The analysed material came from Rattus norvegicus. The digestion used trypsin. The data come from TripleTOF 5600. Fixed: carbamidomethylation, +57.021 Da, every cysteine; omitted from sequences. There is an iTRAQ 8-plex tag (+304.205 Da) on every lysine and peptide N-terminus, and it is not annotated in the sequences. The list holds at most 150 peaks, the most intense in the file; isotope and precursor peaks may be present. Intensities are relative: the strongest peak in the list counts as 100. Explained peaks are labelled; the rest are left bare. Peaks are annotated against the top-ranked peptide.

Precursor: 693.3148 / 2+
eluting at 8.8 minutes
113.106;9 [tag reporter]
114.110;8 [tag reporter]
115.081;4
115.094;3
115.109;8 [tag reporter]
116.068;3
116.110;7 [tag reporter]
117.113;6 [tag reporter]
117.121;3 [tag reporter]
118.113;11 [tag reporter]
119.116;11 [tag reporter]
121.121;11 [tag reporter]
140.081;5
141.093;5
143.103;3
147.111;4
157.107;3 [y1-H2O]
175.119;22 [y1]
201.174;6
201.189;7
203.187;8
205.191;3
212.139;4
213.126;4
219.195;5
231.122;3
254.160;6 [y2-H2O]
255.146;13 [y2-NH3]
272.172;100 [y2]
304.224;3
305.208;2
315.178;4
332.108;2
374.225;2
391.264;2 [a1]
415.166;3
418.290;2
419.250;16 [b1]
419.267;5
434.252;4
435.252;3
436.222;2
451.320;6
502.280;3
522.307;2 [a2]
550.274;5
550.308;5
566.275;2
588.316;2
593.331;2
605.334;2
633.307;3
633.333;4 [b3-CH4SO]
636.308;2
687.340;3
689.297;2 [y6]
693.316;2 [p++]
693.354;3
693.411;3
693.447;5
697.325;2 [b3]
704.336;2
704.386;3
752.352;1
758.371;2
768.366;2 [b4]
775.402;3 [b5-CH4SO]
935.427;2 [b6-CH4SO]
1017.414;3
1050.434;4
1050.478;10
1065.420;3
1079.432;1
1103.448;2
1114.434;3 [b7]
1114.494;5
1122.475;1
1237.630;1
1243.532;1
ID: NMM[+15.9949]AACDPR
Chance of being right: 0.60
Lower-ranked matches: NM[+15.9949]MAACDPR - 0.35
Too few site-determining ions to place the modification firmly.
Measured neutral mass: 1384.615 Da